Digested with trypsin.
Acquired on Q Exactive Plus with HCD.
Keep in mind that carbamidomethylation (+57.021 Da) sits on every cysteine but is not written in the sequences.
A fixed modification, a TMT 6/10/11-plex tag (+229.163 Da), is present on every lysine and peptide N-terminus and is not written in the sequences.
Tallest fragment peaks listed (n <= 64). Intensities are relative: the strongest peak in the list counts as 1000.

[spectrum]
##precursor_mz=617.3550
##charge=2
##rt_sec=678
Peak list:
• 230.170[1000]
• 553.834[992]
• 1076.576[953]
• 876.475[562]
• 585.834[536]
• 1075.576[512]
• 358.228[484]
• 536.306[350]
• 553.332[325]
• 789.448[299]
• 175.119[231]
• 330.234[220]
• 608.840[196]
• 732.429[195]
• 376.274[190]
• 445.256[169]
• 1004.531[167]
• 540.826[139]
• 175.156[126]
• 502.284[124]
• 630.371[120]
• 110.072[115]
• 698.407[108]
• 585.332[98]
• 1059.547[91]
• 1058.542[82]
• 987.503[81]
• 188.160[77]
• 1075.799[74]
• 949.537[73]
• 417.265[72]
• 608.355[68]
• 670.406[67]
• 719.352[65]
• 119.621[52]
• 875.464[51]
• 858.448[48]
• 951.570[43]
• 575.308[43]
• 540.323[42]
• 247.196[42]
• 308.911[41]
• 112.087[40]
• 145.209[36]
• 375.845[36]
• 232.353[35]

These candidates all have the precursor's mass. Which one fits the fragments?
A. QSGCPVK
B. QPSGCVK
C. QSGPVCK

The answer is C.

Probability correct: 98%
Fragment assignments: 376.274 [y(1)], 536.306 [y(2)], 732.429 [y(4)], 789.448 [y(5)], 876.475 [y(6)], 358.228 [b(1)], 445.256 [b(2)], 502.284 [b(3)], 698.407 [b(5)], 858.448 [b(6)], 330.234 [a(1)], 417.265 [a(2)], 670.406 [a(5)], 608.355 [precursor-H2O 2+], 608.840 [precursor-NH3 2+], 230.170 [cleaved tag]